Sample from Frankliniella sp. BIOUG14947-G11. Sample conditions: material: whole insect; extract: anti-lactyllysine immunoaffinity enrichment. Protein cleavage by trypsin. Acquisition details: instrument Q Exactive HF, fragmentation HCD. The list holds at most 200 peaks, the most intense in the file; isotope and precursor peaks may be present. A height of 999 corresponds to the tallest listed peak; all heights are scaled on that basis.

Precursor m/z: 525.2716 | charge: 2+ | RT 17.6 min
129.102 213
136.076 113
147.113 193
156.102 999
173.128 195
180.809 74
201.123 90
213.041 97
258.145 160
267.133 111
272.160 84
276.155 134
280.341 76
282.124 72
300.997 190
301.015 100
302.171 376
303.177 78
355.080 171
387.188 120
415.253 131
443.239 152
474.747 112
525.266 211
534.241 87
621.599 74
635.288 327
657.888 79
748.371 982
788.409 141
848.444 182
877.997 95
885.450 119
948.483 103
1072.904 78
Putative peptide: TK(lac)LTEEEK
Confidence: fairly confident
Other contenders: none
Calculated mass: 1048.5288 Da; Precursor mass error: -0.2 ppm; Matched intensity: 46%; Bond coverage: 6 of 7; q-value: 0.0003; From protein: Alpha-S2-casein (CSN1S2, P02663); Precursor neutral mass: 1048.529 Da; Residues the ladder does not order: none
Peak identities:
ion	m/z
y_1+	147.11
y_2+	276.16
y_4+	534.24
y_5+	635.29
y_6+	748.37
y_7+	948.48
y_7++	474.75
b_2+	302.17
b_3+	415.25
y_1-H2O+	129.10
y_2-H2O+	258.15
y_3-H2O+	387.19
b_2+ M+1	303.18